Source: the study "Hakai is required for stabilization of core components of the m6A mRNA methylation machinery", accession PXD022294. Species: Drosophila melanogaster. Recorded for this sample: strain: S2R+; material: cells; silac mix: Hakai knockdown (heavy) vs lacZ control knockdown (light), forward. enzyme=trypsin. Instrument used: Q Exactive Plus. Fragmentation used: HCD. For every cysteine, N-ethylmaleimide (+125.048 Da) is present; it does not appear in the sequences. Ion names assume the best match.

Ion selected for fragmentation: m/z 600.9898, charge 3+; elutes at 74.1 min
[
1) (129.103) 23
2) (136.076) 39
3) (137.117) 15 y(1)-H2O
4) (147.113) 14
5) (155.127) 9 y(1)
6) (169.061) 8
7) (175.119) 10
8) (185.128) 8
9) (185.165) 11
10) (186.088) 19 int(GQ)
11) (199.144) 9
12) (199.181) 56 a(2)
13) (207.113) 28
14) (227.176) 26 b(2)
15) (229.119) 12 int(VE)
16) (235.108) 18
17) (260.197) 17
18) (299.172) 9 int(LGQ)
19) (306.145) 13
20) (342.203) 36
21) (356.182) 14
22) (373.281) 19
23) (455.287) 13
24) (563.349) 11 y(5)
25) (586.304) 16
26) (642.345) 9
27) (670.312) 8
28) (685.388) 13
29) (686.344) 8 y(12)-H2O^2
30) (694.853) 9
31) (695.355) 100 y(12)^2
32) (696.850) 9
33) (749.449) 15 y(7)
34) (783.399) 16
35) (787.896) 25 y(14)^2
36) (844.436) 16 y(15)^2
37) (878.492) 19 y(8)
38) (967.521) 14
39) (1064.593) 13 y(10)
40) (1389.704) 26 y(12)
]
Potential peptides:
1) ILGQPCSVESVTNGK(+8)K(+8) (99%)
Molecular formula: C64[13C]12H129N17[15N]4O26S; Calculated monoisotopic mass: 1799.9422 Da; Mass error: +3.0 ppm; Intensity explained: 50%; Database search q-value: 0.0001; Protein: Inositol-3-phosphate synthase (Inos, O97477); Protein positions: 530-545; Organism: Drosophila melanogaster; Measured neutral mass: 1799.948 Da; Residues the ladder does not order: G3-Q4, P5-C6, S7-V8, S10-V11, T12-K15